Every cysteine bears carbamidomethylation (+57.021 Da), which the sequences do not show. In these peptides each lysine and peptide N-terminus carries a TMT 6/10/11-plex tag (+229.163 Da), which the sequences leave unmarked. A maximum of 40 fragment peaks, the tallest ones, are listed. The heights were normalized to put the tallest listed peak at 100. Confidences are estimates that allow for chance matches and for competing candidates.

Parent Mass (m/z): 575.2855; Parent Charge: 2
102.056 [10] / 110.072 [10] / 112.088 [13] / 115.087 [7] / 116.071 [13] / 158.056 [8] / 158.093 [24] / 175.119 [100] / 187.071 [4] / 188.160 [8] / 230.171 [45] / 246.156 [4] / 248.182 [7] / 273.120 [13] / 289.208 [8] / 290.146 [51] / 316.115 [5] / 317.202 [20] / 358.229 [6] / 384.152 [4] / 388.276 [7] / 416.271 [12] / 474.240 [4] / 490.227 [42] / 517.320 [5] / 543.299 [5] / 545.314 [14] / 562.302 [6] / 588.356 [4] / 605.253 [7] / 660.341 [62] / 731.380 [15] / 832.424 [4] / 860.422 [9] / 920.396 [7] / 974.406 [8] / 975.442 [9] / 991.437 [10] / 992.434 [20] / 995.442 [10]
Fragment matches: 102.056: immonium E | 112.088: immonium R-NH3 | 158.093: y1-NH3+ | 175.119: y1+ | 187.071: internal-DA | 230.171: tag ion | 273.120: y2-NH3+ | 289.208: a1+ | 290.146: y2+ | 316.115: internal-EDA | 317.202: b1+ | 388.276: a2+ | 416.271: b2+ | 490.227: y4+ | 517.320: a3+ | 545.314: b3+ | 605.253: y5+ | 660.341: b4+ | 731.380: b5+ | 832.424: a6+ | 860.422: b6+ | 975.442: b7+
Proposed peptide: SVEDAEDR
Certainty: almost certain, 99%
Modifications: only the fixed ones; Theoretical neutral mass: 1148.5512 Da; Error: +4.5 ppm; Matched intensity: 77%; Backbone bonds with an ion: 7 of 7; Protein: Signal peptide peptidase-like 2A (Sppl2a, Q9JJF9); Residues: 203-210; Species: Mus musculus

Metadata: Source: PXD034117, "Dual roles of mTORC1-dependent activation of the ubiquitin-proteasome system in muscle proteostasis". Source species: Mus musculus. Sample details: material: skeletal muscle. The proteins were cleaved with trypsin. Spectra were acquired on Q Exactive HF.